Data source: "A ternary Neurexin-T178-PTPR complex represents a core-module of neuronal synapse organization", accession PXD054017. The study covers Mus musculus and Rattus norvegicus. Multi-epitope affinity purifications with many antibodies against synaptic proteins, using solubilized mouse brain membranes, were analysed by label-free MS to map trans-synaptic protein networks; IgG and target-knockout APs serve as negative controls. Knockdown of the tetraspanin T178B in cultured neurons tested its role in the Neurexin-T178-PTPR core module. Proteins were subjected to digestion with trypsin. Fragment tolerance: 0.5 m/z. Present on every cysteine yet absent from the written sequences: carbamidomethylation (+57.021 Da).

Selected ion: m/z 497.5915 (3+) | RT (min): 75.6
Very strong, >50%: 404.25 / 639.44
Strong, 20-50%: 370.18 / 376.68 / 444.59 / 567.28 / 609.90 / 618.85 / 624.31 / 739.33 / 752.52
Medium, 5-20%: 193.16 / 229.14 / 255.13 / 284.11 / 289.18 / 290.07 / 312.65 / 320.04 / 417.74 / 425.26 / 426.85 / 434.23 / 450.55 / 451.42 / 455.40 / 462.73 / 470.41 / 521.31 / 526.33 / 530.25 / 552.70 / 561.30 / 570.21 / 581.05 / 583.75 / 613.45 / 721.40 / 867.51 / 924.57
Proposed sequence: (+27.99)-ILDRLLDGYDNR
Estimated probability: 85%
Chemical formula: C64H103N19O22
Explained intensity: 81%
Backbone bonds with an ion: 10 of 11
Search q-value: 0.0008
Neutral mass: 1489.753 Da
Order not fixed by the main ion series: N11-R12
Assigned peaks:
- b2, 255.13
- y4++, 284.11
- y2, 289.18
- y5++, 312.65
- b3 or y6++, 370.18
- b6++, 376.68
- y3, 404.25
- y7-H2O++, 417.74
- b7-H2O++, 425.26
- y7++, 426.85
- b7++, 434.23
- y11+++, 450.55
- b8++, 462.73
- b4, 526.33
- y9++, 561.30
- y4, 567.28
- y10-H2O++, 609.90
- y10++, 618.85
- y5, 624.31
- b5, 639.44
- y6, 739.33
- b6, 752.52
- b7, 867.51
- b8, 924.57